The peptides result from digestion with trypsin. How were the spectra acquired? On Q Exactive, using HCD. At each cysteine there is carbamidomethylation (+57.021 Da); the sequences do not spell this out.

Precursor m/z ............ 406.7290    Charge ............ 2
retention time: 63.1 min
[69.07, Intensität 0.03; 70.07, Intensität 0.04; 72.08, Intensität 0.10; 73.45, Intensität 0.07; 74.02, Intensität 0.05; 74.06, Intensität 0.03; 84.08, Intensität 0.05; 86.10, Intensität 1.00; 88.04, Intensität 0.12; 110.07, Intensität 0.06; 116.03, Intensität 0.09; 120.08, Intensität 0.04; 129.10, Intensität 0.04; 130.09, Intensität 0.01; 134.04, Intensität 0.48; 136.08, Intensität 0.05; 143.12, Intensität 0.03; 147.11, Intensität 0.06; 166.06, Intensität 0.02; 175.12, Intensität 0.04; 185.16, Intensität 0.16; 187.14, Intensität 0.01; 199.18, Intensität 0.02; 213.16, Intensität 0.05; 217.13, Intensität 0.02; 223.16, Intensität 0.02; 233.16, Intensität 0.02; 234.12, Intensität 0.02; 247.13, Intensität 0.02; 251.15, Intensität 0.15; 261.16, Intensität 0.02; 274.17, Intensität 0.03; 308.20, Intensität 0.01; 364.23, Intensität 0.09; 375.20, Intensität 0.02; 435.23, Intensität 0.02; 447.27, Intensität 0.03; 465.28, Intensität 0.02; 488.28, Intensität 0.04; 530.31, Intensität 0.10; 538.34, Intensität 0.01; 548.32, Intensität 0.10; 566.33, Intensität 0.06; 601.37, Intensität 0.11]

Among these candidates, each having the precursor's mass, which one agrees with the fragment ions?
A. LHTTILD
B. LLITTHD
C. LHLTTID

C - LHLTTID. The matched b and y ions number 4 for A, 1 for B and 6 for C.

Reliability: 95%
Explained peaks:
74.06: immonium T
86.10: immonium L/I
88.04: immonium D
110.07: immonium H
116.03: y1-H2O
134.04: y1
223.16: a2
247.13: y2
251.15: b2
364.23: b3
447.27: b4-H2O
465.28: b4
538.34: a5
548.32: b5-H2O
566.33: b5